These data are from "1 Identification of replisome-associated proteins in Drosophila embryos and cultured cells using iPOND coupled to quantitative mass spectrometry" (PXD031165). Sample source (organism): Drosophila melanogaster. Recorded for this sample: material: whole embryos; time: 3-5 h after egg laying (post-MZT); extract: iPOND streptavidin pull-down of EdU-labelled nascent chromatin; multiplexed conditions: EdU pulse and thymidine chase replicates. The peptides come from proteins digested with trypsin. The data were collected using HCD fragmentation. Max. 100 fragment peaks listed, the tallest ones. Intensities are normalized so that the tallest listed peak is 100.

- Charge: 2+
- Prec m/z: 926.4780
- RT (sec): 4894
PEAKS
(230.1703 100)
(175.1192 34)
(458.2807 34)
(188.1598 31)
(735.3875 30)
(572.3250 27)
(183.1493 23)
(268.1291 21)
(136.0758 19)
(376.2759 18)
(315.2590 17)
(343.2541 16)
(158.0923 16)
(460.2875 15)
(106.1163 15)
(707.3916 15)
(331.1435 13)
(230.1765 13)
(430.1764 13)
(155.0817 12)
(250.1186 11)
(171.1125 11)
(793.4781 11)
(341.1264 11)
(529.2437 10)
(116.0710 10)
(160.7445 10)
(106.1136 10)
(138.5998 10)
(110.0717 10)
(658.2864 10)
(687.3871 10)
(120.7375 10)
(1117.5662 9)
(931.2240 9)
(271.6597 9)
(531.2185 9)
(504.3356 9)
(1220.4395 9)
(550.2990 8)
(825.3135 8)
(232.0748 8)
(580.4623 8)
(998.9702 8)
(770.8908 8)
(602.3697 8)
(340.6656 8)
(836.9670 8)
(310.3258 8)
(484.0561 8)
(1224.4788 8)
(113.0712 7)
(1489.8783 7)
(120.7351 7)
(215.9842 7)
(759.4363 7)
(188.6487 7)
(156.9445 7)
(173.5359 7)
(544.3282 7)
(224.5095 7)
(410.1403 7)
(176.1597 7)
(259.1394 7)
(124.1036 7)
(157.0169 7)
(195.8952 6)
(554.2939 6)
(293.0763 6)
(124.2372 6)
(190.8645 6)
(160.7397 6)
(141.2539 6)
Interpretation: [+229.1629]-LDNYPTC[+57.0215]AVEALTR - secure, 99%
Formula: C77[13C]4H131N20[15N]O26S | Monoisotopic mass: 1850.9399 Da | Cleavages seen: 7 of 13 | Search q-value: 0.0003 | Protein match: Integrator complex subunit 15 (IntS15, Q9VPF9) | Position in protein: 19-32 | Protein's organism: Drosophila melanogaster | Residues the ladder does not order: P5-C7, A8-E10, A11-T13
Peak labels:
mz,ion
175.1192,y1
460.2875,y4
759.4363,y7
1117.5662,y10
343.2541,b1
458.2807,b2
572.3250,b3
735.3875,b4
158.0923,y1-NH3
259.1394,y2-NH3
315.2590,a1
544.3282,a3
707.3916,a4
331.1435,internal C[+57.0215]AV
430.1764,internal PTC[+57.0215]A
529.2437,internal PTC[+57.0215]AV
658.2864,internal PTC[+57.0215]AVE
136.0758,immonium Y
230.1703,intact tag